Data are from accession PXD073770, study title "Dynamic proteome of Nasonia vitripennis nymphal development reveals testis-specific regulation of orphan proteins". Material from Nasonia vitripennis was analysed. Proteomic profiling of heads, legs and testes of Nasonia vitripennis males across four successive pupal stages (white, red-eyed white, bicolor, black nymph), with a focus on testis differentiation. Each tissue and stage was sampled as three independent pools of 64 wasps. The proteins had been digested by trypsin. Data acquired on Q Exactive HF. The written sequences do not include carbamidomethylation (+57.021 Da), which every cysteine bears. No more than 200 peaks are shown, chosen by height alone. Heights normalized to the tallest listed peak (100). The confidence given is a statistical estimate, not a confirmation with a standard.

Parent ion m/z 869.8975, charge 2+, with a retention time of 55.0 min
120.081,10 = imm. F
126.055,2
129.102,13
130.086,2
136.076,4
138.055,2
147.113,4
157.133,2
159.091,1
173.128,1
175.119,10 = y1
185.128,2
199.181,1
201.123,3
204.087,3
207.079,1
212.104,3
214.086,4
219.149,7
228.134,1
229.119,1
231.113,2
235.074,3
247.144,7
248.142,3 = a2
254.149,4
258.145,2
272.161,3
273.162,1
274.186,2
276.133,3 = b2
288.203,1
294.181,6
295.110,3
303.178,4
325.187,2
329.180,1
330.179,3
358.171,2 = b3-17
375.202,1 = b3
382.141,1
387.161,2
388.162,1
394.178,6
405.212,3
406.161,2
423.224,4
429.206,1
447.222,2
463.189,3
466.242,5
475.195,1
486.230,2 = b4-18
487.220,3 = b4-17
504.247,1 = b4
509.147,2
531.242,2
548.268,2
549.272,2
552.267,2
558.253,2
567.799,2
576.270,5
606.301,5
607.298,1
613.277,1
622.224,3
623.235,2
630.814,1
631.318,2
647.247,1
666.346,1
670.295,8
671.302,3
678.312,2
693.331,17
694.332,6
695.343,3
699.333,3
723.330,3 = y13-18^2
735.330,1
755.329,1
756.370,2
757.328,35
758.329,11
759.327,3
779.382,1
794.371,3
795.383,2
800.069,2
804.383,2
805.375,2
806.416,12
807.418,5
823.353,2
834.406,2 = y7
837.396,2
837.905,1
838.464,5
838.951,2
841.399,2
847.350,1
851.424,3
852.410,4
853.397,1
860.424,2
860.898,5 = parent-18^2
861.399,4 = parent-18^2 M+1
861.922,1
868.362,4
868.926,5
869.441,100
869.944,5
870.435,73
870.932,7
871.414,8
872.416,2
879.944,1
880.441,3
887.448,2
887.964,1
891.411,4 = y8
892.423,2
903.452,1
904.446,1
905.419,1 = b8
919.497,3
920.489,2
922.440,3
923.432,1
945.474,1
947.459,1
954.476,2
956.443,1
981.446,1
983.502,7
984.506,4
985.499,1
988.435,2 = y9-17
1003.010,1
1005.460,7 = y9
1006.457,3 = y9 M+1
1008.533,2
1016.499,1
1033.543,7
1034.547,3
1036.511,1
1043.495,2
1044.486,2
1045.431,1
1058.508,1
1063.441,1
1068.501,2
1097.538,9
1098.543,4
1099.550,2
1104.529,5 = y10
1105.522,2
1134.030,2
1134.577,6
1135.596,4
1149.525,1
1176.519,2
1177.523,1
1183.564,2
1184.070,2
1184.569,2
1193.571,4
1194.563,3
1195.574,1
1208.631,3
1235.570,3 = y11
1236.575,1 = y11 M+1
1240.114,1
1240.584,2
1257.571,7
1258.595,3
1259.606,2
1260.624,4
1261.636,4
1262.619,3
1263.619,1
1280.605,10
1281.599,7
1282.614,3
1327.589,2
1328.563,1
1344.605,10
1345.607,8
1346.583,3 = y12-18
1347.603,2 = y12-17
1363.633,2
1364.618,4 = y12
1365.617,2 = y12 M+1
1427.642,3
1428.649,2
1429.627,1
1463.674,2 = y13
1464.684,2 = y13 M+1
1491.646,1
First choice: QFVEMVNGTDSEINR, probability 0.90
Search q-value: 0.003; Measured neutral mass: 1737.780 Da; Residues the ladder does not order: Q1-F2, T9-N14